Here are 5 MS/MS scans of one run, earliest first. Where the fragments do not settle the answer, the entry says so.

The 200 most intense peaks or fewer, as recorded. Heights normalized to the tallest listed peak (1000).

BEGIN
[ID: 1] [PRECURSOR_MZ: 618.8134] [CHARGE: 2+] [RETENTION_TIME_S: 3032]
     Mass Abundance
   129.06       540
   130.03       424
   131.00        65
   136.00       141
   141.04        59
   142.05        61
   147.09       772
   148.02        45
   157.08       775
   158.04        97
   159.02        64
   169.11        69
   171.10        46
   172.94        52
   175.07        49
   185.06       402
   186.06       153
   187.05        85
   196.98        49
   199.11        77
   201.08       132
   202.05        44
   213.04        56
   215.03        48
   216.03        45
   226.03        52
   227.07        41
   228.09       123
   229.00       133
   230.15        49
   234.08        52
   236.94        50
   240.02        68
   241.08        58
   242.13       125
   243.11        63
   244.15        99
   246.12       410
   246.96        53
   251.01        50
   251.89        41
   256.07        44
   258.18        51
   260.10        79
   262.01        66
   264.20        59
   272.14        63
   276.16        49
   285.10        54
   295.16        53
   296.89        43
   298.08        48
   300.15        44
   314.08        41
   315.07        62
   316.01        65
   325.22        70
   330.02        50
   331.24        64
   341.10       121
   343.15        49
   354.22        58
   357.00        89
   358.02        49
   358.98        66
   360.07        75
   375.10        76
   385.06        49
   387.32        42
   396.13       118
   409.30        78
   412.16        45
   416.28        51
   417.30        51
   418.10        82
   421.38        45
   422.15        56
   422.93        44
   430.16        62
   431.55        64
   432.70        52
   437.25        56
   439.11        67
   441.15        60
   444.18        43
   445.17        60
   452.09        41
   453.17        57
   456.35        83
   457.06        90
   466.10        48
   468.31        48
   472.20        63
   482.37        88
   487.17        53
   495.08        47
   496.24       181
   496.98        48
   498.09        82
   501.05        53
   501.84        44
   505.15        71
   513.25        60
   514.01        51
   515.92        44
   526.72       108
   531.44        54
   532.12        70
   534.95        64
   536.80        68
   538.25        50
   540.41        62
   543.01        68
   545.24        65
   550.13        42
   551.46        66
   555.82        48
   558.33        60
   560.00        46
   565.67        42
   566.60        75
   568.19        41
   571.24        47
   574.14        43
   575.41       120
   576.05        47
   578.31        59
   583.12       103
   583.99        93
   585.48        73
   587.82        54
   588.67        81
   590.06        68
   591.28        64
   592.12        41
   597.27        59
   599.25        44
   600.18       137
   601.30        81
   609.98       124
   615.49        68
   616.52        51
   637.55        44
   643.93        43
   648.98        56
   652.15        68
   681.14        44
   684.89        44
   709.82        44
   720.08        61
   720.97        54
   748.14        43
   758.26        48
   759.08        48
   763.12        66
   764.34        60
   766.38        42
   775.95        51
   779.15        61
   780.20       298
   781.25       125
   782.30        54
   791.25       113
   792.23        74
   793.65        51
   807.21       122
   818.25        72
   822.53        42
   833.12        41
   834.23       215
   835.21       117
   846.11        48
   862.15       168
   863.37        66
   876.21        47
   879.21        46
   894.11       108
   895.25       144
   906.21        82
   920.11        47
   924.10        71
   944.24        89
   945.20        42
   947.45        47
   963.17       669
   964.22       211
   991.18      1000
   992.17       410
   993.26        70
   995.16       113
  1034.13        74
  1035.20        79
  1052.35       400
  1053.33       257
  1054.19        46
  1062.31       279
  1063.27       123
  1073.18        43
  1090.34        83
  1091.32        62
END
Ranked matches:
1) QMASM[Oxidation]SKGRPK 70%
Peaks accounted for: y1 = 147.09, y2 = 244.15, y4 = 457.06, b2 = 260.10, b3 = 331.24, b4 = 418.10, b6 = 652.15, b7 = 780.20, b10 = 1090.34, y1-H2O = 129.06, b2-H2O = 242.13, b3-NH3 = 314.08, precursor-H2O^2 = 609.98, b7+i = 781.25, b10+i = 1091.32

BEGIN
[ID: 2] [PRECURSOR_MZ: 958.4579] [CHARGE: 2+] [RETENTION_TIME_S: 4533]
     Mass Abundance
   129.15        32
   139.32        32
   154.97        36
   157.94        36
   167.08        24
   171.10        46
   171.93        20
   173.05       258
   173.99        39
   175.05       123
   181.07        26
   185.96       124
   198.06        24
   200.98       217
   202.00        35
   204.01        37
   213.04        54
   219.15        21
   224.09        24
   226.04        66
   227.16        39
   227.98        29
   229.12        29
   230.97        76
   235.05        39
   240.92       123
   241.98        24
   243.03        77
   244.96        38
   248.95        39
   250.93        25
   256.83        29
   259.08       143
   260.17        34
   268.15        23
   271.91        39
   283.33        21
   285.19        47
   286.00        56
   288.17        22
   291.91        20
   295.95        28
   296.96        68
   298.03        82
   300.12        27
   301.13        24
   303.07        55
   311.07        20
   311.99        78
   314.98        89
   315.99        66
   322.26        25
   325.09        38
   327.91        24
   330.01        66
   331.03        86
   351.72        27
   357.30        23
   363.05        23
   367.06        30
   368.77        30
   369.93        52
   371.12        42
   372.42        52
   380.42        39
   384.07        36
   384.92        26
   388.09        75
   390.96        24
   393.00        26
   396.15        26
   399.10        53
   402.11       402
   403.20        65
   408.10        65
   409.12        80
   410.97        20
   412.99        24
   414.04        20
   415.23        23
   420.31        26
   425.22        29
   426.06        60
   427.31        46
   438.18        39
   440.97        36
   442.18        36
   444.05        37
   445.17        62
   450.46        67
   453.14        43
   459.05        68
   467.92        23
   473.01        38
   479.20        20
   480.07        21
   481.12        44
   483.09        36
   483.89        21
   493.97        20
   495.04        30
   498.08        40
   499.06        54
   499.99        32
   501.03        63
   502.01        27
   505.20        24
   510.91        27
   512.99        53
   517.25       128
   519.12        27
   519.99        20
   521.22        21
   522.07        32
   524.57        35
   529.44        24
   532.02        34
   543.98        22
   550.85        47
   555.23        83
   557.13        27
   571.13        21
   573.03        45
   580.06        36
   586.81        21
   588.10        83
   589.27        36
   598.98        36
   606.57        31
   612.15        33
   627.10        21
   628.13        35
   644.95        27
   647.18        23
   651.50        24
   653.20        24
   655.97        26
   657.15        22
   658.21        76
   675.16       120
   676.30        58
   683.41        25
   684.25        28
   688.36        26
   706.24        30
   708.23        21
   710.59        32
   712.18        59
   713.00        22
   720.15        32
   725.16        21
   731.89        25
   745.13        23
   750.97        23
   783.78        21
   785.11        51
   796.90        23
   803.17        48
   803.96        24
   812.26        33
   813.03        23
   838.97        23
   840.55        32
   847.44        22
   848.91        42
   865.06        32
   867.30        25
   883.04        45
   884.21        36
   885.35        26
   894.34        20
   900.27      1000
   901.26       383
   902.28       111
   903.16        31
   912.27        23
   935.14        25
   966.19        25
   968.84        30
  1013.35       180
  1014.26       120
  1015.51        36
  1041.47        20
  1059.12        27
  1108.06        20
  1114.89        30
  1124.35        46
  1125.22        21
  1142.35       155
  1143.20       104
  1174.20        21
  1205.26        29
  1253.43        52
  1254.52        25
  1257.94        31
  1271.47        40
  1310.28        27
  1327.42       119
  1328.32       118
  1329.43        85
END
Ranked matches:
1) SLEEEGQELPQSADVQR as its M+1 isotope 90%
2) [Gln->pyro-Glu]-QEEM[Oxidation]QQKIEQLQQEK 5%
Mods: none | Chemical formula: C78H127N23O33 | Backbone bonds with an ion: 12 of 16
Peaks accounted for for the leading candidate: y1 = 175.05, y2 = 303.07, y3 = 402.11, y4 = 517.25, y6 = 675.16, y7 = 803.17, y8 = 900.27, y9 = 1013.35, y10 = 1142.35, b2 = 200.98, b3 = 330.01, b4 = 459.05, b3-H2O = 311.99, b6-H2O = 627.10, a2 = 173.05, a7 = 745.13, b5 or y5 = 588.10, b12 or y12 = 1327.42, y3+i = 403.20, y6+i = 676.30, y8+i = 901.26, y9+i = 1014.26, y10+i = 1143.20

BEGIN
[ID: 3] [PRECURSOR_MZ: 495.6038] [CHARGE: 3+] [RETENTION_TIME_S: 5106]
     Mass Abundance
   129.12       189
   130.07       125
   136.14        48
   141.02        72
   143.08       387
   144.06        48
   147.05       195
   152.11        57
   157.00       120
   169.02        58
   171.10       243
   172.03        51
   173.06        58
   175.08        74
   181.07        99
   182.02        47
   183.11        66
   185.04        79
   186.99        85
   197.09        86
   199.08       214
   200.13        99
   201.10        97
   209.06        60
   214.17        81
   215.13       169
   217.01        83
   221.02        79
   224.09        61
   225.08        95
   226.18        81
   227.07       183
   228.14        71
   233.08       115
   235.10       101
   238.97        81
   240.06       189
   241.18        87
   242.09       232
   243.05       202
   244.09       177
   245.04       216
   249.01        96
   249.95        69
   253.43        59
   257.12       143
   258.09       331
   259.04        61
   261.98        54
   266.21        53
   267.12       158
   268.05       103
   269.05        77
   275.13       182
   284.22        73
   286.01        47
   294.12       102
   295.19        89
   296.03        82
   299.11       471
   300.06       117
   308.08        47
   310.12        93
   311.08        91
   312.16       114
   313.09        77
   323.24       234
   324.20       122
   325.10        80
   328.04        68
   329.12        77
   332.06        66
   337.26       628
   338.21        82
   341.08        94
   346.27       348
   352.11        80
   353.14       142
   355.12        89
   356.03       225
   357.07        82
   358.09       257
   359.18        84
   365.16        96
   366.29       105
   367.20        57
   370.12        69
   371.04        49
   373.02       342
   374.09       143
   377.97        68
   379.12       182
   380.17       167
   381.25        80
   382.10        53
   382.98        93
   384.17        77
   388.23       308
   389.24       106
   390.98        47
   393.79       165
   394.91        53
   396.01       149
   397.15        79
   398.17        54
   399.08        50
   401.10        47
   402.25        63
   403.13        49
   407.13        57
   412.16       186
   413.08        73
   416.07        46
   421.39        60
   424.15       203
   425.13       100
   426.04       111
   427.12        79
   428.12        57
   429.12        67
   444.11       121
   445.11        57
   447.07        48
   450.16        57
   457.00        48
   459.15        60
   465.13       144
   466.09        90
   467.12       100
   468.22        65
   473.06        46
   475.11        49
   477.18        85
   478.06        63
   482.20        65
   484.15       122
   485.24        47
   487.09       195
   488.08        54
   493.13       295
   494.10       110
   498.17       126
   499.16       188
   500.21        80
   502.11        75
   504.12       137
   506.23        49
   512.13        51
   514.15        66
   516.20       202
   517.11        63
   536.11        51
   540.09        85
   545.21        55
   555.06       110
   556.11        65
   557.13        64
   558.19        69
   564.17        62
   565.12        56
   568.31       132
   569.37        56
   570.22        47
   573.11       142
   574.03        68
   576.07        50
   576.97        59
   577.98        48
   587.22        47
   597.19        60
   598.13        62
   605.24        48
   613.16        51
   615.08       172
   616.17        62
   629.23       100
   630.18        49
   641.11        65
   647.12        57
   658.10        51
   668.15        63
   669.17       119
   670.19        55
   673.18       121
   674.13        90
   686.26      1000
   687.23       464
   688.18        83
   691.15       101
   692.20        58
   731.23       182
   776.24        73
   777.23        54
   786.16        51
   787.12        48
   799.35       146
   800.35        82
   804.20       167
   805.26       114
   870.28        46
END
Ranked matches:
1) IEDEQALGIQLQK 99%
Mods: none | Chemical formula: C64H109N17O23 | Backbone bonds with an ion: 7 of 12 | Organism: Homo sapiens
Peaks accounted for: y1 = 147.05, y2 = 275.13, y3 = 388.23, y4 = 516.20, y5 = 629.23, b3 = 358.09, b4 = 487.09, y2-H2O = 257.12, y2-NH3 = 258.09, b2-H2O = 225.08, b7 or y7 = 799.35, b3+i = 359.18, y3+i = 389.24, b4+i = 488.08, y4+i = 517.11, y5+i = 630.18

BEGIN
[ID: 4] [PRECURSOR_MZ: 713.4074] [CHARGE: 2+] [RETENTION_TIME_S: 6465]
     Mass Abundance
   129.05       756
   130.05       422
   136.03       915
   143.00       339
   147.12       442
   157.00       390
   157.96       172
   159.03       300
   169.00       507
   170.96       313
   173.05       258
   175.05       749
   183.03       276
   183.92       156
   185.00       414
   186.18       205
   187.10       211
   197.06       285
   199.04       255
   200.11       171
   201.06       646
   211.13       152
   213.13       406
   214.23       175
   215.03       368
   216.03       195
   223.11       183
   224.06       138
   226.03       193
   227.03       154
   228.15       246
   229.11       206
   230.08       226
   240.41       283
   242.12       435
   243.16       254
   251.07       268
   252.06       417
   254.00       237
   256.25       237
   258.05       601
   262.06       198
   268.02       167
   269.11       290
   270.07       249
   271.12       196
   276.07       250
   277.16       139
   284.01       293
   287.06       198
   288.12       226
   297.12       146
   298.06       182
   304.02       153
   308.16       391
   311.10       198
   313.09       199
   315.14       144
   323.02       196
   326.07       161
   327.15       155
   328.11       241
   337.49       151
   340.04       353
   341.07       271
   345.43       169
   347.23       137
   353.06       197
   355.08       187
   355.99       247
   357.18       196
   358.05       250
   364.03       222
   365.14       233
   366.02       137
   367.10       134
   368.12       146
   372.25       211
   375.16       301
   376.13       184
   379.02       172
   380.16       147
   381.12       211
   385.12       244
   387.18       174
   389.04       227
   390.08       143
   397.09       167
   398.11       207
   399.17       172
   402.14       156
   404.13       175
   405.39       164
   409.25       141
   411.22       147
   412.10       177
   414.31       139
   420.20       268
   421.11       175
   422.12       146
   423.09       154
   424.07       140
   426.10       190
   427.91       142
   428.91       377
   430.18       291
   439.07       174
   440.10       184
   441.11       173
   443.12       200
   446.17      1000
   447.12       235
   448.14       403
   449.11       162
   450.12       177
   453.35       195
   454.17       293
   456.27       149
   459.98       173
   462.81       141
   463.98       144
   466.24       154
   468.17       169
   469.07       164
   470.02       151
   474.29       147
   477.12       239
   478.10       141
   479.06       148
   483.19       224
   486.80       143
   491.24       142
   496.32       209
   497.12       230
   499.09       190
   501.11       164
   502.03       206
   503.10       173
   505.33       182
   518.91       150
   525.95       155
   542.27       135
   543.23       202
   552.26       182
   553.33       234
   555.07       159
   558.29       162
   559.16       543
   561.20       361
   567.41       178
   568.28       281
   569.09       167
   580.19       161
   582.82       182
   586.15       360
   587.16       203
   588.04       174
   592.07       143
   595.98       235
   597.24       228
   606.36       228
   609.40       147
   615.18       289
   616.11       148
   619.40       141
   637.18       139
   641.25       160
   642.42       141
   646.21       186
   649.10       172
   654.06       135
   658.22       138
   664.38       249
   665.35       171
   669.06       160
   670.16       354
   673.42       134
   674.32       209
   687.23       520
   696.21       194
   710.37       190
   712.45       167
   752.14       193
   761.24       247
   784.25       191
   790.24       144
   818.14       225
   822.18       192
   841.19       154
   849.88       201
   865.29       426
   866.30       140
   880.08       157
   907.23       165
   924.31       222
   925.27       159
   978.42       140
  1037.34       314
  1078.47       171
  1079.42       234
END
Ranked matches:
1) TRMILFKM[Oxidation]LTR 85%
Mods: oxidation on M8 | Chemical formula: C63H112N18O15S2 | Backbone bonds with an ion: 4 of 10 | Organism: Homo sapiens
Peaks accounted for: y1 = 175.05, y2 = 276.07, y5 = 664.38, b2 = 258.05, a2 = 230.08, b3-NH3 or y3-NH3 = 372.25, y8 or b8 = 1037.34

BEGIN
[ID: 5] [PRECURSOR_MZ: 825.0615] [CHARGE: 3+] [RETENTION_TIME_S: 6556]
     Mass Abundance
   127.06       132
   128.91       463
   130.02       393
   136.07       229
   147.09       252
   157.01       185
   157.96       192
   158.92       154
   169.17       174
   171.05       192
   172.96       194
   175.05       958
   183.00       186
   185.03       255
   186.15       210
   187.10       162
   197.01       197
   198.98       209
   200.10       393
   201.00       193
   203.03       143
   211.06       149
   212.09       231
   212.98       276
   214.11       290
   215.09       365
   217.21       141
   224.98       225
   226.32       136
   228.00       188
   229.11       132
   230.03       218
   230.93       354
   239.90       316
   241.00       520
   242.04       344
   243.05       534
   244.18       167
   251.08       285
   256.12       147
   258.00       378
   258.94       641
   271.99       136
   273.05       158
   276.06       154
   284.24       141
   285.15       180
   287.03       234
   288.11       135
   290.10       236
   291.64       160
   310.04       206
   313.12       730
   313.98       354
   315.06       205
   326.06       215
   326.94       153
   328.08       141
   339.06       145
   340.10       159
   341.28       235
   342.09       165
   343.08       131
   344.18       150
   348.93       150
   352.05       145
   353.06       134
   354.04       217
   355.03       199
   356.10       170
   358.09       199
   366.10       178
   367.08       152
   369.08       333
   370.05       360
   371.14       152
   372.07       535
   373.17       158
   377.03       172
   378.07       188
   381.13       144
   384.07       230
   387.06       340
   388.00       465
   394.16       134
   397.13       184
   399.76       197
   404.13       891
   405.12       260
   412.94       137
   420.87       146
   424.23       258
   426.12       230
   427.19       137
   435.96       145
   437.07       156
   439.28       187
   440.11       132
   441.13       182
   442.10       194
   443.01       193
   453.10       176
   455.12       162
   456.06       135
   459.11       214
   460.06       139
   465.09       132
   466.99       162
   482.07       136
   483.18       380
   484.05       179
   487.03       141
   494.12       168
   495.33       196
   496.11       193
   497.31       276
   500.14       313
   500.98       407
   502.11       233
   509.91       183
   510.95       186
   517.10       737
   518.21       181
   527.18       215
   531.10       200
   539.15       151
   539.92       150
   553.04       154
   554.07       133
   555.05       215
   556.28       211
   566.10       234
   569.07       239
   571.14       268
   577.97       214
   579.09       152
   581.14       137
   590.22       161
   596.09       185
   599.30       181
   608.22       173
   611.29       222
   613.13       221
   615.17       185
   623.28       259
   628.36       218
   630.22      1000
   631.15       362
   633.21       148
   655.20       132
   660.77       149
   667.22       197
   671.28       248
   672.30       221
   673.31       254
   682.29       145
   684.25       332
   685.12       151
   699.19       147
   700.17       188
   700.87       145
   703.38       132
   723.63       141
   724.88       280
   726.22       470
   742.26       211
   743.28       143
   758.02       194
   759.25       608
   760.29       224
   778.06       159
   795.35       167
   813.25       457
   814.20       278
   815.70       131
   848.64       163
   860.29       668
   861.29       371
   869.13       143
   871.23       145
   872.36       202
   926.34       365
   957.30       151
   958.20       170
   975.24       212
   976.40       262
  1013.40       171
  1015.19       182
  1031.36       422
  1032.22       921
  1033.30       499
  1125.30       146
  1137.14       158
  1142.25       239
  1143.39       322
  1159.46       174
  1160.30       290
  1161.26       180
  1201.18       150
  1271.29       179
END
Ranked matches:
1) IAQLEEELEEEQGNTELINDR as its M+1 isotope 90%
Mods: none | Chemical formula: C102H166N28O43 | Backbone bonds with an ion: 15 of 20
Peaks accounted for: y1 = 175.05, y2 = 290.10, y3 = 404.13, y4 = 517.10, y5 = 630.22, y6 = 759.25, y7 = 860.29, y9 = 1031.36, y10 = 1159.46, b2 = 185.03, b3 = 313.12, b4 = 426.12, b6 = 684.25, b7 = 813.25, b8 = 926.34, y9-H2O = 1013.40, b6-NH3 = 667.22, y3+i = 405.12, y4+i = 518.21, y5+i = 631.15, b6+i = 685.12, y6+i = 760.29, b7+i = 814.20, y7+i = 861.29

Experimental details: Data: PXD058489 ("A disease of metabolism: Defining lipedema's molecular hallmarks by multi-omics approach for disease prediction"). Source species: Homo sapiens. The study characterises molecular hallmarks of lipedema, a chronic disease of subcutaneous adipose tissue in women, with a multi-omics approach comparing patients with control subjects. This deposit holds label-free proteomics of subcutaneous adipose tissue lysates, each separated by SDS-PAGE into eight gel slices. Recorded for this sample: run type: fraction series; material: subcutaneous adipose tissue; fraction: gel slice 1. Proteins were proteolysed with trypsin. Instrument | Orbitrap Fusion Lumos. Fragment tolerance: 0.5 m/z.